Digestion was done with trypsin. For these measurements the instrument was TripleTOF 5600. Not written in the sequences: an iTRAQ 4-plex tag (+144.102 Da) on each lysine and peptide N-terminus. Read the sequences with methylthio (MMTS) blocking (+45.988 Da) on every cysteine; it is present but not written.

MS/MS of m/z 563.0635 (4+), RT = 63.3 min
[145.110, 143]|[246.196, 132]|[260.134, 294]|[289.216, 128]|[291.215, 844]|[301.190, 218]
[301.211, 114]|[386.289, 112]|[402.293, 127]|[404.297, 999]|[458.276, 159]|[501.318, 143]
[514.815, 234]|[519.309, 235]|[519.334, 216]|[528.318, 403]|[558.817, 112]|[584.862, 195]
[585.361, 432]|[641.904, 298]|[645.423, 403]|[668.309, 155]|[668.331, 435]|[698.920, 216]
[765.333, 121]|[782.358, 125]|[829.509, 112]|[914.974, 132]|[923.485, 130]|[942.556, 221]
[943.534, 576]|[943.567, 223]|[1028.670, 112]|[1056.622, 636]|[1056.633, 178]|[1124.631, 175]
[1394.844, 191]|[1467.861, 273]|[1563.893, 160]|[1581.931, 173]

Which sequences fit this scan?
DLKPSNLLLNANCDLK [0.99]

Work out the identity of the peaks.
404.297: y2; 291.215: y1; 943.534: b6; 668.331: y4; 585.361: b8++; 645.423: b3; 641.904: b9++; 260.134: b1; 1467.861: b11; 519.334: y3; 698.920: b10++; 1056.633: b7; 1581.931: b12; 1563.893: b12-H2O; 145.110: whole tag; 501.318: y3-H2O; 914.974: b14-NH3++; 923.485: b14++; 782.358: y5; 765.333: y5-NH3; 386.289: y2-H2O; 558.817: parent-NH3++++; 829.509: b5

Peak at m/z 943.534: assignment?
m/z 943.534 is b6: the first 6 residues (DLKPSN), charge 1+.

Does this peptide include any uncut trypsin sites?
No.

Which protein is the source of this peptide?
Mitogen-activated protein kinase 3 (MPK3, Q39023), residues 164 to 179; number of other genes with the same peptide: 7.